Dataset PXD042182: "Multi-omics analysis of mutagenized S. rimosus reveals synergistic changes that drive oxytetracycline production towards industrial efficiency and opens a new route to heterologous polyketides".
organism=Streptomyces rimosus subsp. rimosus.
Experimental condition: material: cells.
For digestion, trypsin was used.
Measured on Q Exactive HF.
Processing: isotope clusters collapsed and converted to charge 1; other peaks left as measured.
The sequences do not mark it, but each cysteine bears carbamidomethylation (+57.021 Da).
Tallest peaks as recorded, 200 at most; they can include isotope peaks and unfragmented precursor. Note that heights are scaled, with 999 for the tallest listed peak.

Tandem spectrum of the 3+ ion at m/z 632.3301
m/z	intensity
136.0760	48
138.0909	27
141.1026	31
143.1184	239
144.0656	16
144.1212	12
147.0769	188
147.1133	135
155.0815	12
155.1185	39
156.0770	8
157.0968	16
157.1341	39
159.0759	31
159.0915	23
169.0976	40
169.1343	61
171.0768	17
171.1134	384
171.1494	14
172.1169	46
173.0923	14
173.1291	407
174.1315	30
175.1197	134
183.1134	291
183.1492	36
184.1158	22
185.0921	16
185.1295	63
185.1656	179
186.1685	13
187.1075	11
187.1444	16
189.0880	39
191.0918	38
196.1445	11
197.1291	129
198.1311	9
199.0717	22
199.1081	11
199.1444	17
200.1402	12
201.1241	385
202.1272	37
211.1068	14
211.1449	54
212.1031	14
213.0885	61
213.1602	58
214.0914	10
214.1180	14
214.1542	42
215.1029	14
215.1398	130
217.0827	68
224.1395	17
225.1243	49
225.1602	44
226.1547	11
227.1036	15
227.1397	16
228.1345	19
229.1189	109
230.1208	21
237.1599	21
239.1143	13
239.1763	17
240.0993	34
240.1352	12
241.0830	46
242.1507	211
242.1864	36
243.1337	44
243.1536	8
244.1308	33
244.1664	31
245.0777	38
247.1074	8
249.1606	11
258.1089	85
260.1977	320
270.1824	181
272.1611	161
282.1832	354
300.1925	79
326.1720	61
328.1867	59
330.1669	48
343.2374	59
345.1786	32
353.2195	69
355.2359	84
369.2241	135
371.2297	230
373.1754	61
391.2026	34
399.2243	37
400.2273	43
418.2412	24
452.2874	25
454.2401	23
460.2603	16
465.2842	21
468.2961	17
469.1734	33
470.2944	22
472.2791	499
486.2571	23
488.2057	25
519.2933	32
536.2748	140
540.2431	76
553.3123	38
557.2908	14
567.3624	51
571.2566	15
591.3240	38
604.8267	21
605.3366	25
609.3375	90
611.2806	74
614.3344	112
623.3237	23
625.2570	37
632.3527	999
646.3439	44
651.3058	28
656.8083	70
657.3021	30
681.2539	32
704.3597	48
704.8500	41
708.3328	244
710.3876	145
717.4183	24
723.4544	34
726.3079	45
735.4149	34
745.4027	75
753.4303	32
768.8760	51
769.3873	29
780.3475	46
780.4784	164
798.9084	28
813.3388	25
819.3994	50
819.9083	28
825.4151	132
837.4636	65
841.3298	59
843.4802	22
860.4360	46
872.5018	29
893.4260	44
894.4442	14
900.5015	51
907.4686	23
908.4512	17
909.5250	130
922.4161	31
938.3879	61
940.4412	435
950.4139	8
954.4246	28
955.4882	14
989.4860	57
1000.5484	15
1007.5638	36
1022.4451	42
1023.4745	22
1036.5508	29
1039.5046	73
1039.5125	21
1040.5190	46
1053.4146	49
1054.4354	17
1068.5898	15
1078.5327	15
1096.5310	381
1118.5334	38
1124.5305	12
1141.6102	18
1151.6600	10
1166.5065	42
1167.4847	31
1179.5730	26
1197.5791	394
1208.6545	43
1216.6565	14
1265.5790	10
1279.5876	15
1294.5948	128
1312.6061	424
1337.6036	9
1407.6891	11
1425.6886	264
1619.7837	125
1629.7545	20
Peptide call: VTVAVIDTGVDDTHPDLK (prob. 0.99)
Modified residues: none | Intensity explained: 53% | Protein's organism: Streptomyces rimosus | Precursor neutral mass: 1893.968 Da | Stretches of unproven order: V1-T2, P15-D16
Fragment matches: int. VA-CO at 143.1184, int. VA-CO iso1 at 144.1212, y1 at 147.1133, int. GV at 157.0968, int. TG at 159.0759, int. VA at 171.1134, int. VA iso1 at 172.1169, a2 at 173.1291, a2 iso1 at 174.1315, b2-H2O at 183.1134, b2-H2O iso1 at 184.1158, int. PD-CO at 185.0921, int. VI-CO at 185.1656, int. VI-CO iso1 at 186.1685, int. VD-CO at 187.1075, int. DT-CO at 189.0880, int. DT-H2O at 199.0717, b2 at 201.1241, b2 iso1 at 202.1272, int. PD at 213.0885, int. VI at 213.1602, int. PD iso1 at 214.0914, int. VD at 215.1029, int. DT at 217.0827, int. ID at 229.1189, int. ID iso1 at 230.1208, int. TH at 239.1143, y2-H2O at 242.1864, y2 at 260.1977, int. VAV at 270.1824, int. TVA at 272.1611, b3-H2O at 282.1832, b3 at 300.1925, int. PDL at 326.1720, int. VID at 328.1867, int. IDT at 330.1669, a4 at 343.2374, b4-H2O at 353.2195, b4 at 371.2297, int. DTGV at 373.1754, int. AVID at 399.2243, b5-H2O at 452.2874, b5 at 470.2944, y4 at 472.2791, y5-H2O at 591.3240, y5 at 609.3375, y12(2+) at 656.8083, y6 at 710.3876, y7 at 825.4151, y8 at 940.4412, y9 at 1039.5046, y10 at 1096.5310, y11-H2O at 1179.5730, y11 at 1197.5791, y12-H2O at 1294.5948, y12 at 1312.6061, y13-H2O at 1407.6891, y13 at 1425.6886